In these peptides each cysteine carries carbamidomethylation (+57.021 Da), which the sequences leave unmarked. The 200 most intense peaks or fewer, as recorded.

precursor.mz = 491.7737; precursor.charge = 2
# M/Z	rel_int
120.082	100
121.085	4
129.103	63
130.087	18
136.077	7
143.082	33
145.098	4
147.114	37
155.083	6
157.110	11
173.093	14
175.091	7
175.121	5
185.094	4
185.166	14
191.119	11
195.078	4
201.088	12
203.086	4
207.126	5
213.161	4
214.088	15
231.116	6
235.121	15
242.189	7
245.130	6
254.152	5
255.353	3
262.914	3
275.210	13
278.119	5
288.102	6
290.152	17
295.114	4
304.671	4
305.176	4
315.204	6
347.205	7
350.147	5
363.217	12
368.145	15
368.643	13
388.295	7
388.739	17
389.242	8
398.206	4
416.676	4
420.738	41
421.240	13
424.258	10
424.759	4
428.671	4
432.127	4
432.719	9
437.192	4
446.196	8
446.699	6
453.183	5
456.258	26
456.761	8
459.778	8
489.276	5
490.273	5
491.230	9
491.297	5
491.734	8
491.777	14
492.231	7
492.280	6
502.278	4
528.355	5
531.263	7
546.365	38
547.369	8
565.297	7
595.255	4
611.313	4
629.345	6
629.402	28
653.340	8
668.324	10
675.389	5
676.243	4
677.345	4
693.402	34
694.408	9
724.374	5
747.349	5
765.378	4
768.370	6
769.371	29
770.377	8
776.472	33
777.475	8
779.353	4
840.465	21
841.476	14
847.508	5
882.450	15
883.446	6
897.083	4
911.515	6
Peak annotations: y1 +K at 147.114, y2 +K at 275.210, y3 +L at 388.295, y5 +GT at 546.365, y6 +M(+15.99) at 693.402, y6++ at 347.205, y7 +F at 840.465, y7++ at 420.738, y8 +A at 911.515, y8++ at 456.258, b2 +AA at 143.082, b3 +F at 290.152, b4 +M(+15.99) at 437.192, b6 +GT at 595.255, y1-H2O at 129.103, y1-NH3 at 130.087, y5-H2O at 528.355, y6-CH4SO at 629.402, y6-H2O at 675.389, y6-CH4SO++ at 315.204, y7-CH4SO at 776.472, y7-CH4SO++ at 388.739, y8-CH4SO at 847.508, y8-CH4SO++ at 424.258, b6-CH4SO at 531.263, precursor-CH4SO++ at 459.778, precursor++ at 491.777, int LK at 242.189, int FM(+15.99) at 295.114, int FM(+15.99)GT at 453.183, immonium F at 120.082, immonium F M+1 at 121.085, y7-CH4SO++ M+1 at 389.242, y7++ M+1 at 421.240, y8-CH4SO++ M+1 at 424.759, y8++ M+1 at 456.761, precursor++ M+1 at 492.280, y5 M+1 at 547.369, y6 M+1 at 694.408, y7-CH4SO M+1 at 777.475, y7 M+1 at 841.476
Call: AAFM(+15.99)GTLKK [almost certain]
Modified residues: oxidation on M4
Calculated monoisotopic mass: 981.5317 Da
From protein: 60S ribosomal protein L3 (LOC113506956, A0A7E5WYP5)
Protein positions: 386-394
Measured neutral mass: 981.533 Da
Order taken from the database: G5-T6

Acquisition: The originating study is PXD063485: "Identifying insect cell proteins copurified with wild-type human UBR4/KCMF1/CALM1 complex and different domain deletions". The sample comes from Trichoplusia ni. Sample conditions: strain: High Five cells; material: purified recombinant human UBR4/KCMF1/CALM1 complex with copurified insect proteins; extract: HisTrap affinity and size-exclusion purification. Peptides were generated by digestion with trypsin. Instrument used: Orbitrap Exploris 480. Fragmentation used: HCD.